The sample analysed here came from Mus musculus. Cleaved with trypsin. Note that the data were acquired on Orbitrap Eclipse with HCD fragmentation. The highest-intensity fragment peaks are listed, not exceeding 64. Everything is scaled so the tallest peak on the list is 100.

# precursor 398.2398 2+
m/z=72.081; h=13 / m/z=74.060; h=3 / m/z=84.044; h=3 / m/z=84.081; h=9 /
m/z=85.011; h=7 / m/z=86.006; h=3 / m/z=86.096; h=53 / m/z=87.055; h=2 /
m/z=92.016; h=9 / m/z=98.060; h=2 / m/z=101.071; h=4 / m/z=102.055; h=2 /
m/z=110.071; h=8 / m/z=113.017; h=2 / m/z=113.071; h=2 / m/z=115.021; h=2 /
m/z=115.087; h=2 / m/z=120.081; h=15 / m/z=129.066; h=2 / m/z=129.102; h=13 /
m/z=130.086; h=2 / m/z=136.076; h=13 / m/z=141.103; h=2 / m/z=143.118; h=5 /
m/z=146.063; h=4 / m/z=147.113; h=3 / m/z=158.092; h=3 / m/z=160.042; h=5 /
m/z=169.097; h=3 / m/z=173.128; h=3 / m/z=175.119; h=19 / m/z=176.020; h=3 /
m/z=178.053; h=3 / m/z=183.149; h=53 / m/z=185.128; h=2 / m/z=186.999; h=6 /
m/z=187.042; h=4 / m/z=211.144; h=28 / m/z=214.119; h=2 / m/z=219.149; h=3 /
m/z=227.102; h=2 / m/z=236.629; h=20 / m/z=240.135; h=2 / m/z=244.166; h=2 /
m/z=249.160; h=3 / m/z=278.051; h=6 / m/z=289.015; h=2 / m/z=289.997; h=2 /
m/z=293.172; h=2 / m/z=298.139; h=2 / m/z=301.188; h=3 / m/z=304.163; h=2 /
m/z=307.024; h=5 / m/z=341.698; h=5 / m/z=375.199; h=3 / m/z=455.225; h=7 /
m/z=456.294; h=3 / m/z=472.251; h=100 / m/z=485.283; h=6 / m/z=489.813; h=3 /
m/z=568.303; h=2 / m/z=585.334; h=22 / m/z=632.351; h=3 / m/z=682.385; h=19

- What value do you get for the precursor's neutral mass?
  The value is 794.465 Da, the product of (m/z − 1.00728) and 2.

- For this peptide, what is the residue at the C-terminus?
  That is arginine (R).

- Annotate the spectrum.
  Imm-E-H2O: 84.04
Imm-L/I: 86.10
Imm-E: 102.06
int. PA-CO: 141.10
y(1)-NH3: 158.09
int. PA: 169.10
y(1): 175.12
a(2): 183.15
b(2): 211.14
y(4)++: 236.63
y(5)++: 293.17
int. PAE: 298.14
y(2): 304.16
y(6)++: 341.70
y(3): 375.20
y(4)-NH3: 455.23
y(4): 472.25
y(5)-NH3: 568.30
y(5): 585.33
y(6): 682.39

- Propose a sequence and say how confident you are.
  LPLPAER
Assignment confidence: very high, 99%

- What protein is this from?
  Segment polarity protein dishevelled homolog DVL-3 (Dvl3, Q61062), residues 21 to 27.

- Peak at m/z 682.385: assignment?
  m/z 682.385 is assigned as y(6), that is, the last 6 residues (PLPAER), charge 1+.